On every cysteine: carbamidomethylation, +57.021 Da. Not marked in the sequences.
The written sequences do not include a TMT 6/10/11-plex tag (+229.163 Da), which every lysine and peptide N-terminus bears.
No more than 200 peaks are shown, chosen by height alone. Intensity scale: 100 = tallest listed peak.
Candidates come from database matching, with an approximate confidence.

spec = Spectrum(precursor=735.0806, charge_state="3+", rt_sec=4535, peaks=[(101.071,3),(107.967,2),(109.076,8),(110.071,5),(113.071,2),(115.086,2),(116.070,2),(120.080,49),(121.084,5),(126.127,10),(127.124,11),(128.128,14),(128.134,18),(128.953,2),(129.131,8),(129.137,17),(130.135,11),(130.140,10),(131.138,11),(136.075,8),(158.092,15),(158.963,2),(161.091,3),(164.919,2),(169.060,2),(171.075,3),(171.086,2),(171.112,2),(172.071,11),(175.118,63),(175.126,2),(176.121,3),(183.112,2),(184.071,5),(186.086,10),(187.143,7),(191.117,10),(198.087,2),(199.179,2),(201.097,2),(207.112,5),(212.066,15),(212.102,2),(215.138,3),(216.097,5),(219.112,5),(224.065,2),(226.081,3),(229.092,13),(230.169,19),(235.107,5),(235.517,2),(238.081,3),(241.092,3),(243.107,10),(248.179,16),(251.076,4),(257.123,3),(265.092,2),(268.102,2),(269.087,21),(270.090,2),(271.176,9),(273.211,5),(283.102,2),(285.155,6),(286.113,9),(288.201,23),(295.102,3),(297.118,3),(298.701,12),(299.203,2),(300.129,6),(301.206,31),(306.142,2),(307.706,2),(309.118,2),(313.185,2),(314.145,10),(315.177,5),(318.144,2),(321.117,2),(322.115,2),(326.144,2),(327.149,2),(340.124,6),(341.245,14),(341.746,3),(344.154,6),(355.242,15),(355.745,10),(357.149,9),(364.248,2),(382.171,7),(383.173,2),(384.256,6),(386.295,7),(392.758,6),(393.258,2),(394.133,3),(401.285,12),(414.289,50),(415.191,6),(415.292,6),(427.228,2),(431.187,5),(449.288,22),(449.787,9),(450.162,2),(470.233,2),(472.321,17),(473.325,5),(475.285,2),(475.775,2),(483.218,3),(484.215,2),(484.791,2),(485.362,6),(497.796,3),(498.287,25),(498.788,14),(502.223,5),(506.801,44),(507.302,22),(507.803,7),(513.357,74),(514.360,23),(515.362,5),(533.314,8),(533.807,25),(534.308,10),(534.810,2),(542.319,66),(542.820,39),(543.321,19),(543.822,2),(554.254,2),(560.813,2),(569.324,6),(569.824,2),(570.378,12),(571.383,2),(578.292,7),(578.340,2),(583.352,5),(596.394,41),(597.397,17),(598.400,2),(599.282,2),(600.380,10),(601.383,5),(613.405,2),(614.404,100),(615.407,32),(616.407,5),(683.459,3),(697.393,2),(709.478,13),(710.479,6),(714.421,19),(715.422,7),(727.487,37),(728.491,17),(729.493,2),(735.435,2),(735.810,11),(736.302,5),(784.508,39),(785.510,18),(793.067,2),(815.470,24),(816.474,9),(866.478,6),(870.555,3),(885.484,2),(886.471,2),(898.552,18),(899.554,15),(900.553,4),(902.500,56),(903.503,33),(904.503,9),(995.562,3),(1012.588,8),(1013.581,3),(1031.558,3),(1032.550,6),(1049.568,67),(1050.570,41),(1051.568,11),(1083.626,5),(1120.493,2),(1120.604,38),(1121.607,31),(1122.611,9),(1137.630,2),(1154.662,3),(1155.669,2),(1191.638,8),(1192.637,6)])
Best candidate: ALVTLGNNAAFSTNQAIIR, 99%
Mass error: -5.6 ppm; Intensity explained: 70%; Bonds covered: 18 of 18; Organism: Mus musculus; Residues whose order the peaks leave open: none
Identified fragments: 101.071 is Q immonium, 120.080 is F immonium, 121.084 is F immonium iso1, 126.127 is tag reporter, 127.124 is tag reporter, 128.128 is tag reporter, 128.134 is tag reporter, 129.131 is tag reporter, 129.137 is tag reporter, 130.135 is tag reporter, 130.140 is tag reporter, 131.138 is tag reporter, 158.092 is y1-NH3, 171.112 is internal-LG, 172.071 is internal-GN, 175.118 is y1, 176.121 is y1 iso1, 186.086 is internal-NA, 187.143 is internal-TL-CO, 191.117 is internal-AF-CO, 198.087 is internal-TN-H2O, 201.097 is internal-NN-CO, 207.112 is internal-FS-CO, 215.138 is internal-TL, 216.097 is internal-TN, 219.112 is internal-AF, 229.092 is internal-NN, 230.169 is whole tag, 235.107 is internal-FS, 243.107 is internal-NQ, 257.123 is internal-NAA, 271.176 is y2-NH3, 273.211 is a1, 285.155 is internal-LGN, 286.113 is internal-GNN, 288.201 is y2, 300.129 is internal-NNA, 301.206 is b1, 306.142 is internal-AFS, 313.185 is internal-QAI, 314.145 is internal-NQA, 326.144 is internal-TNQ-H2O, 344.154 is internal-TNQ, 357.149 is internal-GNNA, 384.256 is y3-NH3, 386.295 is a2, 401.285 is y3, 414.289 is b2, 415.191 is internal-TNQA, 415.292 is b2 iso1, 427.228 is internal-NQAI, 431.187 is internal-STNQ, 472.321 is y4, 473.325 is y4 iso1, 485.362 is a3, 513.357 is b3, 514.360 is b3 iso1, 515.362 is b3 iso2, 583.352 is y5-NH3, 596.394 is b4-H2O, 597.397 is b4-H2O iso1, 598.400 is b4-H2O iso2, 600.380 is y5, 601.383 is y5 iso1, 614.404 is b4, 615.407 is b4 iso1, 616.407 is b4 iso2, 697.393 is y6-NH3, 709.478 is b5-H2O, 710.479 is b5-H2O iso1, 714.421 is y6, 715.422 is y6 iso1, 727.487 is b5, 728.491 is b5 iso1, 729.493 is b5 iso2, 784.508 is b6, 785.510 is b6 iso1, 815.470 is y7, 816.474 is y7 iso1, 870.555 is a7, 886.471 is y17-H2O^2, 898.552 is b7, 899.554 is b7 iso1, 900.553 is b7 iso2, 902.500 is y8, 903.503 is y8 iso1, 904.503 is y8 iso2, 995.562 is b8-NH3, 1012.588 is b8, 1031.558 is y9-H2O, 1032.550 is y9-NH3, 1049.568 is y9, 1050.570 is y9 iso1, 1051.568 is y9 iso2, 1083.626 is b9, 1120.604 is y10, 1121.607 is y10 iso1, 1122.611 is y10 iso2, 1137.630 is b10-NH3, 1154.662 is b10, 1155.669 is b10 iso1, 1191.638 is y11, 1192.637 is y11 iso1

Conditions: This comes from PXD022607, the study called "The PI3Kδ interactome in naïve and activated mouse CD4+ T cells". Taxonomy: Mus musculus. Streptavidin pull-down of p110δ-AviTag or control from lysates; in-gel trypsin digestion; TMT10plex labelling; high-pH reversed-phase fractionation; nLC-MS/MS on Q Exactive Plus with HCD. Experimental condition: material: CD4+ T cell blasts; extract: streptavidin affinity purification; mixed: p110δ-AviTag vs control pull-down, unstimulated vs TCR-stimulated. Digested with trypsin. Fragmentation: HCD; instrument: Q Exactive Plus.